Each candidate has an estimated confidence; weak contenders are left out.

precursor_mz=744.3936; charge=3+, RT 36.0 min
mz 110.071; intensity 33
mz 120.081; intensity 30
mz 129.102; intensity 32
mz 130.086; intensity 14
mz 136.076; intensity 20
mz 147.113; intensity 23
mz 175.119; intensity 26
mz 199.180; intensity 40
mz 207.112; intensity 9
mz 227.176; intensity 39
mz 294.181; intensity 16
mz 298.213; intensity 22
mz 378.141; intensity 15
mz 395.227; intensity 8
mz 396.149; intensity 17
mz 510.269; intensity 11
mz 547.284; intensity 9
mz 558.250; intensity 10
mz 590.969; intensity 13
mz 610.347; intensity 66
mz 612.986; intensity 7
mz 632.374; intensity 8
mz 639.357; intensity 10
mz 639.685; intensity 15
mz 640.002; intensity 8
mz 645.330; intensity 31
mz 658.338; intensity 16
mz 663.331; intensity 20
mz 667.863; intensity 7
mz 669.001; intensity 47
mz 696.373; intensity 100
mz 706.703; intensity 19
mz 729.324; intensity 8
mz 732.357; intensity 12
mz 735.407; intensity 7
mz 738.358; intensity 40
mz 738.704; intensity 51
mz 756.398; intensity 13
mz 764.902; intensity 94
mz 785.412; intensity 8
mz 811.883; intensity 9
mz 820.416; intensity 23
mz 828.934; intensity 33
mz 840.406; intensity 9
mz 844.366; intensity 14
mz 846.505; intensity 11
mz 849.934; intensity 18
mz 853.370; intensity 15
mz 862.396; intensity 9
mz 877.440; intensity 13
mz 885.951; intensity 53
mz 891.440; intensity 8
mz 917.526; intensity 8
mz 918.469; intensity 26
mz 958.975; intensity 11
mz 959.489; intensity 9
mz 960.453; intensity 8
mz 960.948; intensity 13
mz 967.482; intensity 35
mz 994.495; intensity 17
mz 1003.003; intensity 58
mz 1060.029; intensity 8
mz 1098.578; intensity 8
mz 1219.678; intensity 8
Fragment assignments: Imm-H at 110.071 | Imm-F at 120.081 | Imm-Y at 136.076 | y1 at 175.119 | a2 at 199.180 | b2 at 227.176 | b3 at 298.213 | y11²⁺ at 610.347 | y17³⁺ at 645.330 | y12²⁺ at 667.863 | y18³⁺ at 669.001 | y13²⁺ at 696.373 | y19³⁺ at 706.703 | y14²⁺ at 764.902 | y15-NH3²⁺ at 820.416 | y15²⁺ at 828.934 | y16-NH3²⁺ at 877.440 | y16²⁺ at 885.951 | y17-NH3²⁺ at 958.975 | y17²⁺ at 967.482 | y18-NH3²⁺ at 994.495 | y18²⁺ at 1003.003
Ranking:
  LLAYNQHGDGNATVRFVSLR (confidence 90%)
Mods: none; Precursor mass error: -0.8 ppm; Backbone bonds with an ion: 10 of 19; Residues whose order the peaks leave open: G10-L19

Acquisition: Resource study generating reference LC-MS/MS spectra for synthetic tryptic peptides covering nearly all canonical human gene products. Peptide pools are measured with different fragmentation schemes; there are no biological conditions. Recorded for this sample: run type: standard. The technique used to fragment the peptides was HCD. Material: synthetic peptides.